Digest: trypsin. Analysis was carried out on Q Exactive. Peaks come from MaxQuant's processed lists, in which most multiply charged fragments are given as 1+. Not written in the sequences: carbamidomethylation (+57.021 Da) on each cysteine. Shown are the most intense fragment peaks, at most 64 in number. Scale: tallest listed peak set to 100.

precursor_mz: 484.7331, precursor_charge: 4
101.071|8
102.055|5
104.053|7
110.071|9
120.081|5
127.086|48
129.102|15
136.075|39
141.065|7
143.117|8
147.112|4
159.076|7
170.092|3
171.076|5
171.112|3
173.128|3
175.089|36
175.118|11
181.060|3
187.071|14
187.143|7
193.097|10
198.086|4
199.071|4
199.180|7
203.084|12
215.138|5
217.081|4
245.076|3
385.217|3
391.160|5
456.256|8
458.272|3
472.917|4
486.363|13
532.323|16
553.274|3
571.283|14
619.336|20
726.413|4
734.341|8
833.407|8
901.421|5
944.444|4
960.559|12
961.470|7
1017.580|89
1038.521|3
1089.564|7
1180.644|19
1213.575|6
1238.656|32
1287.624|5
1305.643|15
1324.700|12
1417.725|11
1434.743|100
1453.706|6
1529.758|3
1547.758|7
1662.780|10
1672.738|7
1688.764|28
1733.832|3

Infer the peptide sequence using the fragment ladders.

The uncharged mass of the precursor at m/z 484.7331 (4+) is 1934.903 Da.

y ions read from the C-terminal end; the starting point is water plus a proton (19.018):
y1 147.112: +128.094 = K
y3 385.217: +238.105 = a gap that fits H + T (order open)
y4 456.256: +71.039 = A
y5 571.283: +115.027 = D
y6 734.341: +163.058 = Y
y7 833.407: +99.066 = V
y8 961.470: +128.063 = Q
y9 1089.564: +128.094 = K
y11 1305.643: +216.079 = a gap that fits D + T, or E + S (order open)
y13 1547.758: +242.115 = a gap that fits E + L/I, or N + Q (order open)
y14 1662.780: +115.022 = D
y15 1733.832: +71.052 = A
Step from the final y ion to the whole peptide (MH+): 202.08 = a gap that fits A + M, or D + S, or T + T (order open)

The b series goes from the N-terminus, and its starting value is a proton (1.007):
b2 203.084: +202.077 = a gap that fits A + M, or D + S, or T + T (order open)
b? 1688.764: +1485.680 = a gap, not read here
How far from the last b ion to MH+ minus water? 229.14 = a gap that fits K + T (order open)

b 1688.764 plus y 385.217 differs from the neutral mass plus two protons by 137.06 = H
b 1688.764 plus y 147.112 differs from the neutral mass plus two protons by 101.04 = T

Putting the steps together: [202.077 Da]AD[242.115 Da][216.079 Da]KQVYDAHTK. This is not a full sequence.

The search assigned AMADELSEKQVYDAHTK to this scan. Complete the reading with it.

The gap of 202.077 is AM, calculated 202.078.
The gap of 242.115 is EL, calculated 242.127.
The gap of 216.079 is SE, calculated 216.075.
Calculated mass 1934.904 Da; observed 1934.903 Da.

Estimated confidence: 0.99
Peaks accounted for: {"136.08": "Imm-Y", "175.09": "a2", "1688.76": "b15", "129.10": "y1-18", "1305.64": "y11", "571.28": "y5", "203.08": "b2", "1662.78": "y14", "110.07": "Imm-H", "456.26": "y4", "734.34": "y6", "101.07": "Imm-Q", "833.41": "y7", "961.47": "y8", "1547.76": "y13", "104.05": "Imm-M", "1089.56": "y9", "1287.62": "y11-18", "102.06": "Imm-E", "147.11": "y1", "944.44": "y8-17", "385.22": "y3", "1529.76": "y13-18", "1733.83": "y15", "553.27": "y5-18"}